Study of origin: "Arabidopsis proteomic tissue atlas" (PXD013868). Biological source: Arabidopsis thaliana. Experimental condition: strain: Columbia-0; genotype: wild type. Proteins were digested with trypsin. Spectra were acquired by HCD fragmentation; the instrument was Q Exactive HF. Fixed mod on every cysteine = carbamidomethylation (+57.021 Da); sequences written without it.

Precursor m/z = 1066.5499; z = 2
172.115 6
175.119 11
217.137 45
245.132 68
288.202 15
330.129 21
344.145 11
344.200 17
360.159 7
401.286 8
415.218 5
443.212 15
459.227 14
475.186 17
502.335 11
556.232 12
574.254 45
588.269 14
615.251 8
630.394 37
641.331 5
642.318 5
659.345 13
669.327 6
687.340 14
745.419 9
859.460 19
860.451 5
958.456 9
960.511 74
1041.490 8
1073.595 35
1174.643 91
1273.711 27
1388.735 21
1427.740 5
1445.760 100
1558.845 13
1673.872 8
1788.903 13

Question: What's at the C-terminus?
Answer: Arginine (R)

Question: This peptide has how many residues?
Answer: Its length is 20 residues.

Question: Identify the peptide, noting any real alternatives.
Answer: MLVDDIGDVTITNDGATILR
Match probability: 0.99
Alternative assignments: nothing close

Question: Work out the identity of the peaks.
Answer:
175.12	y1
288.20	y2
401.29	y3
502.34	y4
630.39	y6
745.42	y7
859.46	y8
960.51	y9
1073.60	y10
1174.64	y11
1273.71	y12
1388.74	y13
1445.76	y14
1558.85	y15
1673.87	y16
1788.90	y17
245.13	b2
344.20	b3
459.23	b4
574.25	b5
687.34	b6
958.46	b9
1427.74	y14-H2O
669.33	b6-H2O
1041.49	b10-H2O
217.14	a2
659.35	a6
330.13	int(VDD)
344.15	int(DDI)
443.21	int(LVDD)

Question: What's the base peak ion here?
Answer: m/z 1445.760 is labelled y14, which refers to the last 14 residues (GDVTITNDGATILR), charge 1+.

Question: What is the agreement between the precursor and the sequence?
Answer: The theoretical value, m/z 1066.5488, yields a relative error of +1.0 ppm.

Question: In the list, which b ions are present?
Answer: b2, b3, b4, b5, b6 and b9.